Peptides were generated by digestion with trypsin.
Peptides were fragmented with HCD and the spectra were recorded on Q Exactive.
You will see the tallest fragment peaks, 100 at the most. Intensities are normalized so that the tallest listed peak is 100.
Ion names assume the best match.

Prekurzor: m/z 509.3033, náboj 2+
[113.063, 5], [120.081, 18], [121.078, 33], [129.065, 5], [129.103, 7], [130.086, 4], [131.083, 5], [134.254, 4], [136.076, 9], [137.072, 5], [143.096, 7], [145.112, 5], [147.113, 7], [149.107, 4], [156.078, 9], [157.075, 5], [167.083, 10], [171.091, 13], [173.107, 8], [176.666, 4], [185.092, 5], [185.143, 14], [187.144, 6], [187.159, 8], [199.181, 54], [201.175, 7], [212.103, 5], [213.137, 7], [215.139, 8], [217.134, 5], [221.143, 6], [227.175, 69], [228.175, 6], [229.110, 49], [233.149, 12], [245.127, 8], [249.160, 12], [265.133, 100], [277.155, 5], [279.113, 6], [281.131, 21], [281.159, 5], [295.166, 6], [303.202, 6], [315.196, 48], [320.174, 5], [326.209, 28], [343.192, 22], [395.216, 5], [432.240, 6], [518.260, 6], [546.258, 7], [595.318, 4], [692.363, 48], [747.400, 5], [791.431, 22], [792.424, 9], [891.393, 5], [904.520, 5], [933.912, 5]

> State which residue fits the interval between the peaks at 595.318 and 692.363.
The match is proline (P): gap 97.045, residue mass 97.053.

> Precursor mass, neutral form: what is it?
Applying (m/z − 1.00728) × 2 yields 1016.592 Da.

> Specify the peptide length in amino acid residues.
Peptide length = 9 residues.

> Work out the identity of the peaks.
147.113	y(1)+
303.202	y(3)+
432.240	y(4)+
595.318	y(5)+
692.363	y(6)+
791.431	y(7)+
904.520	y(8)+
227.175	b(2)+
129.103	y(1)-H2O+
130.086	y(1)-NH3+
199.181	a(2)+
546.258	internal PYEGV
136.076	immonium Y

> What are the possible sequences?
ILVPYEGVK
Confidence: 0.99

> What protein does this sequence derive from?
Ammonium transporter (LOC112295629, A9RX74), residues 278 to 286 (shared; other genes: 3).

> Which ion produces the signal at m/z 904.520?
m/z 904.520: y(8)+, the last 8 residues (LVPYEGVK), charge 1+.